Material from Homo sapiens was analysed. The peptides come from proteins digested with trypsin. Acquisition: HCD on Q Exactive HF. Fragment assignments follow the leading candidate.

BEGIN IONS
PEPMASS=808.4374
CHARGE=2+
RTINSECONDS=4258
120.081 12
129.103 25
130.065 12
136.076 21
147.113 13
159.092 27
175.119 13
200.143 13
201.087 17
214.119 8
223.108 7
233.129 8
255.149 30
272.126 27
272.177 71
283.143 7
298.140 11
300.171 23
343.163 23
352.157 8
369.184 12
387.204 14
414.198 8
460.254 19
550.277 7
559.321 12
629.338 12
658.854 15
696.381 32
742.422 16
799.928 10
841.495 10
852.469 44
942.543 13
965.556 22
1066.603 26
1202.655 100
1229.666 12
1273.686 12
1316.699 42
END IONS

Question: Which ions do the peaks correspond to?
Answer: y1+ at 147.113 | y4+ at 460.254 | y5+ at 559.321 | y6+ at 696.381 | y8+ at 852.469 | y9+ at 965.556 | y10+ at 1066.603 | y11+ at 1229.666 | y12+ at 1316.699 | y12++ at 658.854 | b2+ at 300.171 | b3+ at 387.204 | y1-H2O+ at 129.103 | a2+ at 272.177 | p-NH3++ at 799.928 | int VN at 214.119 | imm. Y at 136.076 | imm. W at 159.092

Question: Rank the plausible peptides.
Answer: WLSYTLGVHVNQAK
Conf.: 99%